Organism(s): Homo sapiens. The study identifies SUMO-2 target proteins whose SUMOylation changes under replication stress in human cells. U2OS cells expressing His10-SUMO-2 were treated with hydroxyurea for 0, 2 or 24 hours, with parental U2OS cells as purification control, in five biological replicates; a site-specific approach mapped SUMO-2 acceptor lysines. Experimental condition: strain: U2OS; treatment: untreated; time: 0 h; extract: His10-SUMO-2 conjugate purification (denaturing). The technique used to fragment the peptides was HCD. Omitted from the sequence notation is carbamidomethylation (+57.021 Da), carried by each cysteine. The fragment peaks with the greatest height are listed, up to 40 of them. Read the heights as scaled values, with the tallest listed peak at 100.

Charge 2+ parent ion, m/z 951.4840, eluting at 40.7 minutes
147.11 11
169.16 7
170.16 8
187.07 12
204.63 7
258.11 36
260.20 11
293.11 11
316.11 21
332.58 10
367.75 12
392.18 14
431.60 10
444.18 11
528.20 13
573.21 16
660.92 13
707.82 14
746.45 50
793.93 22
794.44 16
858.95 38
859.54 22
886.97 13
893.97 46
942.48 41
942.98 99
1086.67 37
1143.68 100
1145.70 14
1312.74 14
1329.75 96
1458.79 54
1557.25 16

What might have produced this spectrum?
1) DAEQEGEGGGIITRQTLK - 0.99

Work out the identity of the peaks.
147.11  y1
187.07  b2
258.11  int EQ
260.20  y2
316.11  b3
444.18  b4
573.21  b5
746.45  y6
793.93  y15^2
859.54  y7
893.97  y17^2
942.48  precursor-H2O^2
942.98  precursor-NH3^2
1086.67  y10
1143.68  y11
1312.74  y13-NH3
1329.75  y13
1458.79  y14

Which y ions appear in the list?
y1, y2, y6, y7, y10, y11, y13, y14, y15 and y17.

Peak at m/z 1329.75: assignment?
The ion observed at m/z 1329.75 is y13. It represents the last 13 residues (GEGGGIITRQTLK), charge 1+.